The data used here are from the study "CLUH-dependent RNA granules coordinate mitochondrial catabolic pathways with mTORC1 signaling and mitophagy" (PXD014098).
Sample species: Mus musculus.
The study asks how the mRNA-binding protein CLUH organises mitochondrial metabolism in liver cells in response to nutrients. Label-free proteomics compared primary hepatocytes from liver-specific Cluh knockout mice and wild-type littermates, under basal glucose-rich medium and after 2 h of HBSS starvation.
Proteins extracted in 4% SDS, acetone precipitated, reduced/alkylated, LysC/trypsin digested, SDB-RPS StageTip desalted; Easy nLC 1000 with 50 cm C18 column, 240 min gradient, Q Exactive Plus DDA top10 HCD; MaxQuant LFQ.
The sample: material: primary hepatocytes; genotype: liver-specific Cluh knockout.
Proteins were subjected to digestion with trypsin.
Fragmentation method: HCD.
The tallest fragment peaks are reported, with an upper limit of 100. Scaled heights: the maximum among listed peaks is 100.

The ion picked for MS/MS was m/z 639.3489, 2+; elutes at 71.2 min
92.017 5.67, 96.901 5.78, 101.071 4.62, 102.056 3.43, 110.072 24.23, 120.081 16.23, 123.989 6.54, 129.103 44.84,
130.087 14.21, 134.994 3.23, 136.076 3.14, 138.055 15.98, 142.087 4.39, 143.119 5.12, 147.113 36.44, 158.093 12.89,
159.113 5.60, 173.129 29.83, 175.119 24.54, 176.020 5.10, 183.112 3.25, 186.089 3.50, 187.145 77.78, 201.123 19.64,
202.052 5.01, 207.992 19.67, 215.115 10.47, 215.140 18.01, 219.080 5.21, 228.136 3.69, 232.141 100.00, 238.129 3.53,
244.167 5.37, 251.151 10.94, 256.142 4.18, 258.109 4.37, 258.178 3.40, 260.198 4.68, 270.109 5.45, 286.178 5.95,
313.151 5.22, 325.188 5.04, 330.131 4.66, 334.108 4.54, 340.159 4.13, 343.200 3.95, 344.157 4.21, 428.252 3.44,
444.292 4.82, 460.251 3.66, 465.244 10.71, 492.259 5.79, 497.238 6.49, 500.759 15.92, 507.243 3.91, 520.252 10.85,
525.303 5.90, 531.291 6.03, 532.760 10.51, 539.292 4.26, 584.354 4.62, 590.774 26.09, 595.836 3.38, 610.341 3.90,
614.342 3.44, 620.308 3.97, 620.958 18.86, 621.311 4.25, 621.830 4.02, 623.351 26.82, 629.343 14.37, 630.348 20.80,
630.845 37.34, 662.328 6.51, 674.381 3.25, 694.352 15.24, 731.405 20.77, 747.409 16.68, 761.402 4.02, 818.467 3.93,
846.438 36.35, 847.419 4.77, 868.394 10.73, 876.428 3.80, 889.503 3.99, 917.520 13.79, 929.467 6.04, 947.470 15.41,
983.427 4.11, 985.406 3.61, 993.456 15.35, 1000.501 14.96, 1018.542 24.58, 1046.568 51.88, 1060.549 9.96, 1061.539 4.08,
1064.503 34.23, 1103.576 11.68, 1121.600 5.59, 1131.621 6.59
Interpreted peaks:
y1 +R	175.12
y2 +G	232.14
y4 +VE	460.25
y5 +A	531.29
y6 +Y	694.35
y9(2+) +LNR	539.29
y10(2+) +L	595.84
b2 +SL	201.12
b4 +LN	428.25
b5 +R	584.35
b6 +Y	747.41
b8 +AV	917.52
b9 +E	1046.57
b10 +G	1103.58
y1-NH3	158.09
y2-NH3	215.12
y3-NH3	344.16
y8-NH3	947.47
y9-NH3	1060.55
b2-H2O	183.11
a2	173.13
precursor-H2O(2+)	630.35
precursor-NH3(2+)	630.85
immonium E	102.06
immonium Y	136.08
Call: SLLNRYAVEGR [0.90]
Monoisotopic mass: 1276.6888 Da
Precursor error: -4.3 ppm
Intensity explained: 35%
Backbone bonds with an ion: 9 of 10
Protein match: Translocon-associated protein subunit beta (Ssr2, Q9CPW5)
Residues the ladder does not order: L3-N4